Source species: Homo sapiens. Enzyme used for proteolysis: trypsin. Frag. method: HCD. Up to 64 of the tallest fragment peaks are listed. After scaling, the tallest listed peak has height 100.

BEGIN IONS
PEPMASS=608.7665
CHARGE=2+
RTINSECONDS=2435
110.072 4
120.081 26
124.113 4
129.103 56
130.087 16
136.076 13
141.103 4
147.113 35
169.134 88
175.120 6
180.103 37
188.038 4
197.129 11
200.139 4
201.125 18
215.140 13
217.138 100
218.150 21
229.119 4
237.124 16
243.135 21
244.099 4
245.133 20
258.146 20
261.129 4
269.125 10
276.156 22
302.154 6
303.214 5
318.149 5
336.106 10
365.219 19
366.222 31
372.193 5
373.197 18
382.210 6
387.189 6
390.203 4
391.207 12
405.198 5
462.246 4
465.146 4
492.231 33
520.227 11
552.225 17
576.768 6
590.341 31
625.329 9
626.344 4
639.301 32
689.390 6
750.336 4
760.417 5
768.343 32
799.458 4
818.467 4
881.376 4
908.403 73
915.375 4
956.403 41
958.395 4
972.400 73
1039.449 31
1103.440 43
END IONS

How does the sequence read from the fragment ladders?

With m/z 608.7665 and charge 2+, the precursor has a neutral mass of 1215.518 Da.

y series, C-terminal residue first, counted from water plus a proton (19.018):
y1 147.113: +128.095 = K
y2 276.156: +129.043 = E
y3 405.198: +129.042 = E
y4 492.231: +87.033 = S
y5 639.301: +147.070 = F
y6 768.343: +129.042 = E
y7 915.375: +147.032 = M(+15.99)
y8 972.400: +57.025 = G
y9 1103.440: +131.040 = M
Going from the last y ion to the whole peptide (MH+): 113.09 = L/I

From the N-terminus, the b series, with one proton (1.007) as its origin:
b2 245.133: +244.126 = perhaps F + P, or L/I + M (order unknown)
b3 302.154: +57.021 = G

Assigned peptide IMGM(+15.99)EFSEEK, theoretical mass 1215.515 Da. The masses do not tell L from I, so that choice is not read from the ladders.

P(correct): 90%
Lower-ranked matches: IM(+15.99)GMEFSEEK, probability 5%
Peak annotations (top candidate):
ion	m/z
y1	147.113
y2	276.156
y3	405.198
y4	492.231
y5	639.301
y6	768.343
y7	915.375
y8	972.400
y9	1103.440
y9(2+)	552.225
b2	245.133
b3	302.154
y1-H2O	129.103
y1-NH3	130.087
y2-H2O	258.146
y3-H2O	387.189
y6-H2O	750.336
y8-CH4SO	908.403
y9-CH4SO	1039.449
y9-CH4SO(2+)	520.227
a2	217.138
parent-CH4SO(2+)	576.768
internal MGM(+15.99)	336.106
internal MGM(+15.99)E	465.146
immonium F	120.081